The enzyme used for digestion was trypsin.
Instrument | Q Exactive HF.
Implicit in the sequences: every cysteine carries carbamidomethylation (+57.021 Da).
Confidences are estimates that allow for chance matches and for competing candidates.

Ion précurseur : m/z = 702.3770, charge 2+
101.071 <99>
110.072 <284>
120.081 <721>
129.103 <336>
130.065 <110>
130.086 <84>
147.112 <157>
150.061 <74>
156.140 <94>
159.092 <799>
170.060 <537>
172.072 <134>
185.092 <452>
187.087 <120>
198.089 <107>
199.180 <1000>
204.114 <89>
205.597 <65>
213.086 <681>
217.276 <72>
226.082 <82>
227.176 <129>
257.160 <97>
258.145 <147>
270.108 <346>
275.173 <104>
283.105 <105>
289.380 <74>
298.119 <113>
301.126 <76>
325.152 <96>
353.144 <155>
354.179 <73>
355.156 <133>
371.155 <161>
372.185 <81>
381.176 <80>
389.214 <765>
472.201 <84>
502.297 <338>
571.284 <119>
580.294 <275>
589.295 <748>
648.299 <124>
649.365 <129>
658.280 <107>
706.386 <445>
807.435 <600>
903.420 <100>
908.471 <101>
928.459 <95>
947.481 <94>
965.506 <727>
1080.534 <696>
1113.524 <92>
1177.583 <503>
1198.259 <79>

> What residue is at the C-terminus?
Lysine [K].

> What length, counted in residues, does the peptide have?
The peptide has 13 residues.

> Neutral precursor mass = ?
With 1.00728 as the proton mass, (m/z − 1.00728) × 2 = 1402.739 Da.

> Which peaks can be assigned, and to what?
101.071 [immonium Q], 120.081 [immonium F], 129.103 [y1-18], 130.086 [y1-17], 147.112 [y1], 185.092 [int(PD-28)], 199.180 [a2], 213.086 [int(PD)], 227.176 [b2], 257.160 [y2-18], 258.145 [y2-17], 270.108 [int(PDG)], 275.173 [y2], 371.155 [int(PDGT)], 372.185 [y3-17], 389.214 [y3], 472.201 [int(PDGTT)], 502.297 [y4], 580.294 [y11-18^2+], 589.295 [y11^2+], 649.365 [y5], 706.386 [y6], 807.435 [y7], 965.506 [y9], 1080.534 [y10], 1177.583 [y11]

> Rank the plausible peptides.
LLPDGTTGFINQK (prob. 99%)

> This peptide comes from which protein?
Cytosolic beta-glucosidase (GBA3, Q9H227), residues 83 to 95.

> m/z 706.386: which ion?
Ion: y6. m/z: 706.386. Corresponds to the last 6 residues (GFINQK), charge 1+.

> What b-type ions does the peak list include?
b2.

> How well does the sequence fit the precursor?
Theory gives m/z 702.3801; the error is then -4.4 ppm.